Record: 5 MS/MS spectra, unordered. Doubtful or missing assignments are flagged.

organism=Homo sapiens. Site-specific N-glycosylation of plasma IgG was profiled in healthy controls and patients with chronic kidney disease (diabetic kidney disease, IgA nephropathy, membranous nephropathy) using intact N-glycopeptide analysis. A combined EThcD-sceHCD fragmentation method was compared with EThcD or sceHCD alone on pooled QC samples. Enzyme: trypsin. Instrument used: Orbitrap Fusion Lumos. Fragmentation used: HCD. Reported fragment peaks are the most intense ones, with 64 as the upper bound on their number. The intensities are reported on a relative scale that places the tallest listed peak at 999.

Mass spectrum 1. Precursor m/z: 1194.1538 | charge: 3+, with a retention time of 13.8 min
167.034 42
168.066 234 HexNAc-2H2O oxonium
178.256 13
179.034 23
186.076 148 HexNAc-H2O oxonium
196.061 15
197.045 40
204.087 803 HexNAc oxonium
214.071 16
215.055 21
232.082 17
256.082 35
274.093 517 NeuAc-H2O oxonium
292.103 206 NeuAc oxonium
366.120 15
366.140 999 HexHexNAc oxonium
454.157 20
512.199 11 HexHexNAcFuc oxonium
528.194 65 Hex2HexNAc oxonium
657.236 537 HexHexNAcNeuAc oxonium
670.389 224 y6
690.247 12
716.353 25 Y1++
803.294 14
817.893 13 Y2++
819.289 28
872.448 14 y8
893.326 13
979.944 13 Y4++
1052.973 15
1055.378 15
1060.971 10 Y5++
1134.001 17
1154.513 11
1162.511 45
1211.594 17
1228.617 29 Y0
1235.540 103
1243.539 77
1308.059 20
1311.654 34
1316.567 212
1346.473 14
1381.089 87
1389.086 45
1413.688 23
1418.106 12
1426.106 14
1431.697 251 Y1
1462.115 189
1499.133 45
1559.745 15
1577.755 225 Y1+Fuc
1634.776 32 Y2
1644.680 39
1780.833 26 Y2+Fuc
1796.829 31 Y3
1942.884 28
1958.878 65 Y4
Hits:
  EN[+2350.8304]ISDPTSPLR with an M+1 precursor, strong

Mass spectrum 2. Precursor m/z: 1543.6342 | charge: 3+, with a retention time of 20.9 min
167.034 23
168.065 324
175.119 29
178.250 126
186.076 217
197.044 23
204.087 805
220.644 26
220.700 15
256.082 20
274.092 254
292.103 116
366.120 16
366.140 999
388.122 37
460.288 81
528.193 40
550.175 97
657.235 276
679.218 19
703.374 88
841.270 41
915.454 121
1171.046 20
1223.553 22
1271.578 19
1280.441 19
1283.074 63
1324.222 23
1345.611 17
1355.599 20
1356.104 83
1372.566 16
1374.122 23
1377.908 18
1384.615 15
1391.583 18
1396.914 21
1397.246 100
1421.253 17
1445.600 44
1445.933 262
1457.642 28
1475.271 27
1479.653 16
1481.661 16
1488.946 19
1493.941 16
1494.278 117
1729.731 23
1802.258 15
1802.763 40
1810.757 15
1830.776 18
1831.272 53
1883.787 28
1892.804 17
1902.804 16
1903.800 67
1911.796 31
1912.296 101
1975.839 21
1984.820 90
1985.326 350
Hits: unassigned

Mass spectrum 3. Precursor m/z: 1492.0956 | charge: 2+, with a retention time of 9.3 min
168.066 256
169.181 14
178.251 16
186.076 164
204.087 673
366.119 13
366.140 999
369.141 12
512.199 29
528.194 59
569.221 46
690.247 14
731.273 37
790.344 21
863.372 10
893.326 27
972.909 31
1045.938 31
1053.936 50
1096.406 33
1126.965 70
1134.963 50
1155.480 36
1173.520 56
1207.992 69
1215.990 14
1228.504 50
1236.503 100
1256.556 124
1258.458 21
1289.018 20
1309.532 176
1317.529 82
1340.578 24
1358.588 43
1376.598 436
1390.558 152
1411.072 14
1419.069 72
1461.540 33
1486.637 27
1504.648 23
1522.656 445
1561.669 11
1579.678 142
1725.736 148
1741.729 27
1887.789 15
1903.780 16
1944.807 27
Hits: no reliable match

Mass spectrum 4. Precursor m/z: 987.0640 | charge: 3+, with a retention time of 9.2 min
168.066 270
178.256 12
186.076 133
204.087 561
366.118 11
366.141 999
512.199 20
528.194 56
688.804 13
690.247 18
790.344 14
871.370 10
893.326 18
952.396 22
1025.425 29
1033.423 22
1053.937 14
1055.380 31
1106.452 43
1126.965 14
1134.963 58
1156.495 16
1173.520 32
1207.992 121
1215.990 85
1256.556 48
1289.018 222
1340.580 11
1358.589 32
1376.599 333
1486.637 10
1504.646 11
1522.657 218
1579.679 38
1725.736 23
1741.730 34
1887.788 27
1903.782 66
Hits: no confident match

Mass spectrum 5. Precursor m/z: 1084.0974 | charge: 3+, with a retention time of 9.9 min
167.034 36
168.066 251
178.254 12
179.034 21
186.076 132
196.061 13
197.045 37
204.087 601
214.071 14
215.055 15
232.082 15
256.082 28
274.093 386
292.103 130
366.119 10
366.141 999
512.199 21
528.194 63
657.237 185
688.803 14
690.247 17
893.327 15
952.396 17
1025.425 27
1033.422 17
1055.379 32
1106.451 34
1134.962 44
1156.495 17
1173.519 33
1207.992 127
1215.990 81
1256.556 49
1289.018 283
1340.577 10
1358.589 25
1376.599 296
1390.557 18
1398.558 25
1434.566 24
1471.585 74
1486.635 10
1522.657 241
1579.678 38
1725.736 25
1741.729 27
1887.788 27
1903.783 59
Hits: not identified